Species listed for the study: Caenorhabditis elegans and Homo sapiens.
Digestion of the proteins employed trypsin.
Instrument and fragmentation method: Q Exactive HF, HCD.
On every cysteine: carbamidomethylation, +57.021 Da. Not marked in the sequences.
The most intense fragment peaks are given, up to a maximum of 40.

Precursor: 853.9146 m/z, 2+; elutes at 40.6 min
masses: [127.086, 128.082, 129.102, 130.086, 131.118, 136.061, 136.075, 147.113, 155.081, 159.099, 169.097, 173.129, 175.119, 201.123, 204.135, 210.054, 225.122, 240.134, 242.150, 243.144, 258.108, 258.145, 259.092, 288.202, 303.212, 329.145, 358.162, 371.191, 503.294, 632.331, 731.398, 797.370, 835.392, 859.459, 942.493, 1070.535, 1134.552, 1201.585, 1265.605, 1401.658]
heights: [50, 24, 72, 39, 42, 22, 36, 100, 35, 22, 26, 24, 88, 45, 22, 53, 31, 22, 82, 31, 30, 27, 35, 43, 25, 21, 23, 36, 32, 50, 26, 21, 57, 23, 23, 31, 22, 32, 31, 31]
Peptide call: IQEAMQM(ox)QVEAERK
Estimated probability: 0.95
Modifications: oxidation on M7
Error: +1.1 ppm
Bonds covered: 11 of 13
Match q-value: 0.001
From protein: Stomatin-like protein stl-1 (stl-1, H2FLJ1)
Location: 186-199
Neutral mass: 1705.815 Da
Residues whose order the peaks leave open: Q6-M7, A11-E12
Peak annotations:
129.102,y1-H2O
130.086,y1-NH3
147.113,y1
225.122,b2-NH3
242.150,b2
303.212,y2
329.145,int(QEA)
371.191,b3
503.294,y4
632.331,y5
731.398,y6
797.370,y13 2+
859.459,y7
942.493,y8-CH4SO
1134.552,y9
1265.605,y10